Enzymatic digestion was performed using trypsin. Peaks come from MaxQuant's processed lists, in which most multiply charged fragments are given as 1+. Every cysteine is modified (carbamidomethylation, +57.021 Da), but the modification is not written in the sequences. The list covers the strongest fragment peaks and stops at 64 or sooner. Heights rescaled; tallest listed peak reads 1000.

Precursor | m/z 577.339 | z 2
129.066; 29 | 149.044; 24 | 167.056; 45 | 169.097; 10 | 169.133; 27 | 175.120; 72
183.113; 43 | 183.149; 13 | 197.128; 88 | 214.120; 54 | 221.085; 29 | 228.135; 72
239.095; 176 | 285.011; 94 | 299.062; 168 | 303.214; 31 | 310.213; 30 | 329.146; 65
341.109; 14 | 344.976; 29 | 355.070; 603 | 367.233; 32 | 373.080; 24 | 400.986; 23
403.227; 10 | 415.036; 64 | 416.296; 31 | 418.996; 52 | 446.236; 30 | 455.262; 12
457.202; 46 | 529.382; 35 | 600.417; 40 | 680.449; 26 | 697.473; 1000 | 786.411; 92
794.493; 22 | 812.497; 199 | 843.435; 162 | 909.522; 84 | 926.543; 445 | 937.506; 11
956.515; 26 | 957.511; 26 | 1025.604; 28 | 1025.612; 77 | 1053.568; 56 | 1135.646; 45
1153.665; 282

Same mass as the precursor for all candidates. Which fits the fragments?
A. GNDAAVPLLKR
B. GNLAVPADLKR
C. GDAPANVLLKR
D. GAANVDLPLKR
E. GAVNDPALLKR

Answer: E, GAVNDPALLKR. The counts of b and y ions that match are 4 for A, 4 for B, 4 for C, 5 for D and 12 for E.

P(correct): 99%
Assigned peaks: 175.120 y1, 303.214 y2, 416.296 y3, 529.382 y4, 600.417 y5, 697.473 y6, 812.497 y7, 926.543 y8, 1025.612 y9, 129.066 b2, 228.135 b3, 457.202 b5, 680.449 y6-NH3, 794.493 y7-H2O, 909.522 y8-NH3, 455.262 y8-NH3++, 1153.665 precursor, 169.097 int(PA), 214.120 int(VN), 329.146 int(VND)